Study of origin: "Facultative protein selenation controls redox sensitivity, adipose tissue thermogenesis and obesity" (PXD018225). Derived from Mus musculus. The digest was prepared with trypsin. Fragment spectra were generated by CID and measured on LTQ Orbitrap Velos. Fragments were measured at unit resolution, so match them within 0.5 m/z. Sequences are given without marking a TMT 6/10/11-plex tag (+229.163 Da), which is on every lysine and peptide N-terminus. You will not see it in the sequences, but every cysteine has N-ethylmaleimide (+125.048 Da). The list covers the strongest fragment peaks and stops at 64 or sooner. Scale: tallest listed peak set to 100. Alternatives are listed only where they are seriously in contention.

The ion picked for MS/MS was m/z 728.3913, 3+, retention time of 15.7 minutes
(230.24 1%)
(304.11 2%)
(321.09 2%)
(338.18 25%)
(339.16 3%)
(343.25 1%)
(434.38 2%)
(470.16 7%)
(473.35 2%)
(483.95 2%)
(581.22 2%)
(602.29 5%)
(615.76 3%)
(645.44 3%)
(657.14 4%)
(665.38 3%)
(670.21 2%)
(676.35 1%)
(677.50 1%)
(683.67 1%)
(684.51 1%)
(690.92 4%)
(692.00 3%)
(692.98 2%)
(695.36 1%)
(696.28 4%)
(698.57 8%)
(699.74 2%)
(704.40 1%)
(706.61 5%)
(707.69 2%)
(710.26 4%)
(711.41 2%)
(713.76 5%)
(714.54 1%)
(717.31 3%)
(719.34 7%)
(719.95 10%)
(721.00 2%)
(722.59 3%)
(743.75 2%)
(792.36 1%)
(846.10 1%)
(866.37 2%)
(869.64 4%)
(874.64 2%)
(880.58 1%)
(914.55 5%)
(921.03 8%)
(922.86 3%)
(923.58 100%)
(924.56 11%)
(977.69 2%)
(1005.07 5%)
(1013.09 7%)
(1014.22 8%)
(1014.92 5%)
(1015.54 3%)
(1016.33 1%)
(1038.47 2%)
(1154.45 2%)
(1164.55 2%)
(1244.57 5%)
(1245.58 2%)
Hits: {"ITHTGQVYDEKDYR": "99%"}
Elemental formula: C91[13C]8H153N23[15N]2O30; Precursor mass error: +4.4 ppm; Backbone bonds with an ion: 5 of 13; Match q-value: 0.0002; Organism: Mus musculus; Measured neutral mass: 2182.152 Da; Order not fixed by the main ion series: T2-H3, T4-D9, E10-D12
Annotation: 923.58 is b12++; 338.18 is y2; 921.03 is y13++; 1244.57 is b9; 914.55 is b12-H2O++; 1005.07 is b13++; 581.22 is b3; 1245.58 is b9 iso1